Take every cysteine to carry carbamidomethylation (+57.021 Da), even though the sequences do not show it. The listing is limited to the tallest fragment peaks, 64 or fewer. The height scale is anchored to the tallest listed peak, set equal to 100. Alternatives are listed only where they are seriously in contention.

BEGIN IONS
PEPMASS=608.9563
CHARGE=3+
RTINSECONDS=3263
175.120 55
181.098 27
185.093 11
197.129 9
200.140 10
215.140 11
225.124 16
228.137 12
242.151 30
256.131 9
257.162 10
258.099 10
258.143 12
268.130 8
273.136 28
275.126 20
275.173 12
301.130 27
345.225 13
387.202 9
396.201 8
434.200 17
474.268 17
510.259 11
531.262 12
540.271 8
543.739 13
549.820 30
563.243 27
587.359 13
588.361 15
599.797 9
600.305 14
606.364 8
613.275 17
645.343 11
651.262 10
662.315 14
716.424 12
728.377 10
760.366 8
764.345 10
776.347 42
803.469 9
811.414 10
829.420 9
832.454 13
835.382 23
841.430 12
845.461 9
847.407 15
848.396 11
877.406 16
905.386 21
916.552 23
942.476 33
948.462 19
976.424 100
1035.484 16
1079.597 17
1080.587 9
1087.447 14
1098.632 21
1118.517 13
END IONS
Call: KTCTCLALTNVESGDR - very strong, 99%
Calculated mass: 1823.8506 Da
Intensity explained: 23%
Bond coverage: 9 of 15
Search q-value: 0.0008
Measured neutral mass: 1823.847 Da
Order not shown by the fragments: K1-C5, S13-D15
Ions assigned: 175.120 y1, 434.200 y4, 531.262 y10++, 563.243 y5, 651.262 b5, 662.315 y6, 764.345 b6, 776.347 y7, 835.382 b7, 877.406 y8, 948.462 b8

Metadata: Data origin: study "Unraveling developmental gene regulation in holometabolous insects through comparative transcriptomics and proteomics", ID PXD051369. In terms of species, the sample is from Bombyx mori. The sample: material: whole animal; time: pupa, day 3 post-pupation; stage: pupa. The digest was prepared with trypsin. Fragment spectra were generated by HCD and measured on Orbitrap Exploris 480.